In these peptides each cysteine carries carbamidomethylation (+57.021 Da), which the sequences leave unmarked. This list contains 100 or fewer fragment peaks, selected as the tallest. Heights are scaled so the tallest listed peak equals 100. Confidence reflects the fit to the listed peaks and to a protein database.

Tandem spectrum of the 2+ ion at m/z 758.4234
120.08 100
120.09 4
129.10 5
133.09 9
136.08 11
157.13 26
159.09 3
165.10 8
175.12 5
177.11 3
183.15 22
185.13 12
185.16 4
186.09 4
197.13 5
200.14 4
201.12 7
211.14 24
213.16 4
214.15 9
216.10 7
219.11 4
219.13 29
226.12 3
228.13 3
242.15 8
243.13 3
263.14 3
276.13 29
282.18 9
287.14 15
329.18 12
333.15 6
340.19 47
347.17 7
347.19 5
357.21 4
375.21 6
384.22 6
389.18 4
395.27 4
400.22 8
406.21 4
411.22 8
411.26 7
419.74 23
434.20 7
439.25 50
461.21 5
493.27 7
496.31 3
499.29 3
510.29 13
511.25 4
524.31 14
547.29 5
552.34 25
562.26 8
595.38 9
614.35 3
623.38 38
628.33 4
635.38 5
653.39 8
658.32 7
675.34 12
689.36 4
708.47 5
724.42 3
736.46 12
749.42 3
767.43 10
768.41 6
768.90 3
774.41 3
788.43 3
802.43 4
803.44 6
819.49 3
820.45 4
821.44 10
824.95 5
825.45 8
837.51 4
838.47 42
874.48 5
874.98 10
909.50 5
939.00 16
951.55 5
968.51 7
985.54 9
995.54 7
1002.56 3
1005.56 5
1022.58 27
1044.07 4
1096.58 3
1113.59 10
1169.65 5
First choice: ALPLEVITNAFQIS [50%] / ALPLEVLTNAFQIS [50%]
I/L variants: identical fragment masses.
Neutral mass: 1514.832 Da
Matched peaks for the leading candidate:
| m/z | ion |
|---|---|
| 219.13 | y2 |
| 347.19 | y3 |
| 185.13 | b2 |
| 282.18 | b3 |
| 395.27 | b4 |
| 524.31 | b5 |
| 623.38 | b6 |
| 736.46 | b7 |
| 837.51 | b8 |
| 951.55 | b9 |
| 1022.58 | b10 |
| 1169.65 | b11 |
| 201.12 | y2-H2O |
| 329.18 | y3-H2O |
| 547.29 | y5-H2O |
| 819.49 | b8-H2O |
| 1005.56 | b10-NH3 |
| 157.13 | a2 |
| 496.31 | a5 |
| 595.38 | a6 |
| 708.47 | a7 |
| 749.42 | prec-H2O++ |
| 287.14 | TNA internal |
| 333.15 | NAF internal |
| 340.19 | PLE internal |
| 347.17 | AFQ internal |
| 400.22 | ITNA internal |
| 434.20 | TNAF internal |
| 439.25 | PLEV internal |
| 461.21 | NAFQ internal |
| 552.34 | PLEVI internal |
| 653.39 | PLEVIT internal |
| 120.08 | immonium F |

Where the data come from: Proteins were proteolysed with trypsin. Fragmentation: HCD; instrument: Orbitrap Exploris 480.